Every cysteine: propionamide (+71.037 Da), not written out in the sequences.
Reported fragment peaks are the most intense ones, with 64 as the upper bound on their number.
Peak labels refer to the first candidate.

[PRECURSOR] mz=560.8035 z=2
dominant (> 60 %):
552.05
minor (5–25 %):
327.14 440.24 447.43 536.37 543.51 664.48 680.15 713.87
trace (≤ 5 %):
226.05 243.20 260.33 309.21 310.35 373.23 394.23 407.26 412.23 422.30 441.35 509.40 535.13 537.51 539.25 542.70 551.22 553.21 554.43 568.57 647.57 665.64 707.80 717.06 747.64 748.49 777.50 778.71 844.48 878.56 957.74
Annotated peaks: 260.33 y2 +LK; 407.26 y3 +F; 536.37 y4 +E; 664.48 y5 +Q; 777.50 y6 +L; 878.56 y7 +T; 327.14 b3-NH3; 440.24 b4-NH3; 844.48 b7-NH3; 552.05 precursor-H2O++; 441.35 b4-NH3 M+1; 537.51 y4 M+1; 665.64 y5 M+1
Candidate peptides:
  QNTLQEFLK (confidence 0.99)
PTMs: none; Intensity explained: 63%; Bonds covered: 6 of 8; From protein: SH3 domain-binding glutamic acid-rich-like protein 3 (SH3BGRL3, Q9H299); Species: Homo sapiens; Specificity: one end was not made by the enzyme

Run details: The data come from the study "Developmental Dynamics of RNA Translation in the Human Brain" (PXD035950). Sampled organism(s): Homo sapiens. Sample details: material: neurons. Enzyme: trypsin. Setup: LTQ Orbitrap Velos, CID. Fragments were measured at unit resolution, so match them within 0.5 m/z.